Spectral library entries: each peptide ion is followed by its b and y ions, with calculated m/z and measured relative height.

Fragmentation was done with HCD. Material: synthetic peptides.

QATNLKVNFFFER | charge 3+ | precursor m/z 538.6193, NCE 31
175.119   21 <y1>
200.103   10 <b2>
226.119   5 <y3^2>
299.653   7 <y4^2>
301.151   2 <b3>
304.162   14 <y2>
373.187   4 <y5^2>
451.230   100 <y3>
479.743   1 <y7^2>
528.278   3 <b5>
543.790   30 <y8^2>
598.298   85 <y4>
600.332   19 <y9^2>
657.354   17 <y10^2>
707.878   39 <y11^2>
743.396   15 <y12^2>
745.367   42 <y5>
859.410   58 <y6>
958.478   41 <y7>
1086.573   10 <y8>
1199.657   1 <y9>

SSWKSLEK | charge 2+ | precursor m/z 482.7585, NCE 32
147.113   90 <y1>
175.071   47 <b2>
276.155   28 <y2>
302.687   2 <y5^2>
361.151   6 <b3>
389.239   14 <y3>
395.727   71 <y6^2>
439.243   78 <y7^2>
476.271   100 <y4>
489.246   8 <b4>
576.278   10 <b5>
604.366   84 <y5>
689.362   9 <b6>
790.446   60 <y6>
818.404   10 <b7>
877.478   8 <y7>

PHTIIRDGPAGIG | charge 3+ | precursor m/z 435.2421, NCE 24
189.123   2 <y2>
235.119   9 <b2>
445.746   5 <b8^2>
529.791   8 <b10^2>
558.301   100 <b11^2>
614.844   5 <b12^2>

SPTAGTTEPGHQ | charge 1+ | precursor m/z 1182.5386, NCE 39
147.076   15 <y1>
185.092   16 <b2>
284.135   77 <y2>
286.140   12 <b3>
341.157   29 <y3>
357.177   8 <b4>
414.198   11 <b5>
438.210   100 <y4>
515.246   4 <b6>
567.252   2 <y5>
616.294   2 <b7>
668.300   2 <y6>
745.336   2 <b8>
769.348   1 <y7>

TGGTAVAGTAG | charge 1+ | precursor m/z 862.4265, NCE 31
317.146   21 <b4>
376.183   20 <y5>
388.183   100 <b5>
475.251   26 <y6>
487.251   89 <b6>
558.288   37 <b7>
716.357   27 <b9>

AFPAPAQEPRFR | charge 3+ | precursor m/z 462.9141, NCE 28
175.119   1 <y1>
219.113   6 <b2>
288.174   5 <y4^2>
452.243   2 <y7^2>
500.770   100 <y8^2>
536.288   20 <y9^2>
575.341   3 <y4>
584.815   92 <y10^2>

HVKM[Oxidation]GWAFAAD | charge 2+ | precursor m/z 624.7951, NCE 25
134.045   4 <y1>
205.082   17 <y2>
237.135   35 <b2>
276.119   13 <y3>
365.230   3 <b3>
378.187   2 <b6^2>
413.705   14 <b7^2>
423.187   12 <y4>
487.239   46 <b8^2>
494.225   5 <y5>
522.758   100 <b9^2>
558.276   87 <b10^2>
569.286   2 <b5>
737.325   3 <y7>
755.366   10 <b6>
826.403   17 <b7>
884.361   2 <y8>
973.471   11 <b8>
1012.456   24 <y9>
1044.508   8 <b9>
1111.524   6 <y10>

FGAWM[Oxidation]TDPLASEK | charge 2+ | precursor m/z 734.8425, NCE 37
147.113   14 <y1>
205.097   50 <b2>
276.134   16 <b3>
322.684   2 <y6^2>
363.187   33 <y3>
434.225   38 <y4>
462.214   5 <b4>
547.309   6 <y5>
609.249   3 <b5>
644.361   100 <y6>
759.388   12 <y7>
825.324   3 <b7>
860.436   24 <y8>
1007.471   14 <y9>
1193.551   2 <y10>

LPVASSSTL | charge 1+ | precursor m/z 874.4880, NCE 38
132.102   2 <y1>
211.144   100 <b2>
233.150   12 <y2>
310.213   41 <b3>
320.182   2 <y3>
381.250   46 <b4>
468.282   10 <b5>
494.246   2 <y5>
555.314   2 <b6>
743.393   2 <b8>
761.404   3 <y8>

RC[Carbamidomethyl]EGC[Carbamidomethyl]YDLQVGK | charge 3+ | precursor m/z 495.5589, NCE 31
147.113   25 <y1>
204.134   47 <y2>
252.105   4 <b4^2>
303.203   43 <y3>
317.139   19 <b2>
431.261   17 <y4>
446.182   32 <b3>
503.203   64 <b4>
544.345   52 <y5>
659.372   77 <y6>
663.234   100 <b5>
822.436   41 <y7>
826.297   13 <b6>
941.324   43 <b7>

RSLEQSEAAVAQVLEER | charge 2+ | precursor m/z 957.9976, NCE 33
175.119   100 <y1>
304.162   100 <y2>
486.267   67 <b4>
830.400   33 <b7>
972.474   33 <b9>
1085.595   33 <y10>